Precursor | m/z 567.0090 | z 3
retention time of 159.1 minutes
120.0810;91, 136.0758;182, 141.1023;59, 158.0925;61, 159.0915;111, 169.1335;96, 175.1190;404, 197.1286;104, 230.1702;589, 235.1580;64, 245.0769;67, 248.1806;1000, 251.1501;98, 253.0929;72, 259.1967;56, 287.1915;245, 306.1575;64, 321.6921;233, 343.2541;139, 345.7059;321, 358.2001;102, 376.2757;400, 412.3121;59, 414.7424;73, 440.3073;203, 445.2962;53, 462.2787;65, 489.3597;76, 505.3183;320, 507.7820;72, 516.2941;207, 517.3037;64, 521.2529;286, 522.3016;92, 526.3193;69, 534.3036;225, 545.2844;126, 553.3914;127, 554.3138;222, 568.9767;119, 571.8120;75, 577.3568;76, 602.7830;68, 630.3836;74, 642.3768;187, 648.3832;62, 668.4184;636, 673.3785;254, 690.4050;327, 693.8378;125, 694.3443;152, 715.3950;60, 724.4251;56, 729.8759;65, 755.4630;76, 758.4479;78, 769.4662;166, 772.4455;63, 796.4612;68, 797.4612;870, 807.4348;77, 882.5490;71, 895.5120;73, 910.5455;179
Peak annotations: 175.1190 -> y1; 690.4050 -> y5; 345.7059 -> y5^2; 440.3073 -> b2; 553.3914 -> b3; 668.4184 -> b4; 797.4612 -> b5; 910.5455 -> b6; 158.0925 -> y1-NH3; 673.3785 -> y5-NH3; 772.4455 -> y6-NH3; 412.3121 -> a2; 769.4662 -> a5; 882.5490 -> a6; 516.2941 -> internal-PVYR; 136.0758 -> immonium Y; 230.1702 -> cleaved tag
Best hit: (tmt)-PLLDEIVPVYRR
Assignment confidence: almost certain, 99%
Mods: a TMT 6/10/11-plex tag on the N-terminus
Chemical formula: C76[13C]4H132N19[15N]O20
Precursor mass error: +1.2 ppm
Intensity explained: 43%
Protein match: Golgi resident protein GCP60 (ACBD3, Q9H3P7)
Location: 474-485
Taxon: Homo sapiens
Order taken from the database: P1-L2, P8-R11

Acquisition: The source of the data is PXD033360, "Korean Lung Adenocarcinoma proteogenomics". The sample was sourced from Homo sapiens. Experimental condition: material: lung tissue; clinical group: never-smoker lung adenocarcinoma without EGFR or ALK alteration; extract: tryptic peptides, high-pH reversed-phase fraction, global proteome; fraction: 20. Protease: trypsin. Fragmentation: HCD; instrument: Q Exactive.